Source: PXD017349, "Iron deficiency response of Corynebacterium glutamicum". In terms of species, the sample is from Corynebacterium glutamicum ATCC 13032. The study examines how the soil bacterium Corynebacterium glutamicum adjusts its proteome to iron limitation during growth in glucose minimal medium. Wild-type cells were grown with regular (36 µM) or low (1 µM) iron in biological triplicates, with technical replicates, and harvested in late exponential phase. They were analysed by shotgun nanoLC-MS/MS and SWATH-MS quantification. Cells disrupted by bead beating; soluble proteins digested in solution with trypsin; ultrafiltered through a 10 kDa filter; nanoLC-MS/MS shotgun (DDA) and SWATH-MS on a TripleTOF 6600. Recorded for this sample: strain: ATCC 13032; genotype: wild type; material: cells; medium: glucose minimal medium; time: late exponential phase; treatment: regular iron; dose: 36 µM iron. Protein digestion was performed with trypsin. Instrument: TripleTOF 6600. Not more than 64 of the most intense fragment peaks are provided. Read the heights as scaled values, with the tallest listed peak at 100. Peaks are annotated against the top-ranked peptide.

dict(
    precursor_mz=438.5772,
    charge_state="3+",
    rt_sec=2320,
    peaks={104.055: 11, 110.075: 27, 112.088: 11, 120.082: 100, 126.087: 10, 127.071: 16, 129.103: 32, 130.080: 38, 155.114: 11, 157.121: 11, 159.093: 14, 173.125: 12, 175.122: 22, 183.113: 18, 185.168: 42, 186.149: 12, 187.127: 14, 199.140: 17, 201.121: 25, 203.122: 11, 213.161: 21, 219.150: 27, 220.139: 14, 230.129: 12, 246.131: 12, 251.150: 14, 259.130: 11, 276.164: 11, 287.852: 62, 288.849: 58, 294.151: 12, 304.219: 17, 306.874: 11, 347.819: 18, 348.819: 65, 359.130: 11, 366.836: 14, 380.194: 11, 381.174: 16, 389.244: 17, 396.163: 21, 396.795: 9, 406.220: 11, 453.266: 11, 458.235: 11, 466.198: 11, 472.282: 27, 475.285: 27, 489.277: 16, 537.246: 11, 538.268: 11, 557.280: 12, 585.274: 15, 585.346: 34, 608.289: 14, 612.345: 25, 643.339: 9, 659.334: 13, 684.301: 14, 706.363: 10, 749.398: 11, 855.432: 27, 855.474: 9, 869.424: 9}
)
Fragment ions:
ion	m/z
y5	475.285
y6 +H	612.345
y9 +AGD	855.432
b2 +IV	213.161
y1-H2O	129.103
y4-NH3++	201.121
a2	185.168
Imm-F	120.082
Rank 1: IVVFAGDHGVATK
How sure: good
Modified residues: none; Precursor error: -3.2 ppm; Explained intensity: 24%; Bond coverage: 4 of 12; Stretches of unproven order: I1-V2, V3-F4, A5-D7, G9-K13